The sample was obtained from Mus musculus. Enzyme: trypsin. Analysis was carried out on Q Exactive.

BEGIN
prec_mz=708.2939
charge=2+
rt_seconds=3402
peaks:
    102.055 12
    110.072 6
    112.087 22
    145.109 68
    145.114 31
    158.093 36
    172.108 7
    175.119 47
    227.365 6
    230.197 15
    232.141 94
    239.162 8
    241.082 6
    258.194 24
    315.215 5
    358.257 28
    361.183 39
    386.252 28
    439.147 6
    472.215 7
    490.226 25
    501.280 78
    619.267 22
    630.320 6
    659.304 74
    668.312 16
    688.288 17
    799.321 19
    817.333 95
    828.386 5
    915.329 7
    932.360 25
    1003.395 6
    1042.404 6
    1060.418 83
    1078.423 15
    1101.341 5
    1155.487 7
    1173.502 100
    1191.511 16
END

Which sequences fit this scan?
[+144.1021]-LGADES[+79.9663]EEEGR
Estimated probability: 0.99
Next best: none

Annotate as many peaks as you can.
| m/z | ion |
|---|---|
| 175.119 | y(1) |
| 232.141 | y(2) |
| 361.183 | y(3) |
| 490.226 | y(4) |
| 619.267 | y(5) |
| 258.194 | b(1) |
| 315.215 | b(2) |
| 386.252 | b(3) |
| 501.280 | b(4) |
| 630.320 | b(5) |
| 158.093 | y(1)-17 |
| 472.215 | y(4)-18 |
| 688.288 | y(6)-98 |
| 817.333 | y(7)-98 |
| 932.360 | y(8)-98 |
| 1003.395 | y(9)-98 |
| 1060.418 | y(10)-98 |
| 828.386 | b(7)-98 |
| 230.197 | a(1) |
| 358.257 | a(3) |
| 659.304 | precursor-98^2 |
| 102.055 | immonium E |
| 112.087 | immonium R-17 |
| 145.109 | intact tag |

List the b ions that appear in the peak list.
b1, b2, b3, b4 and b5.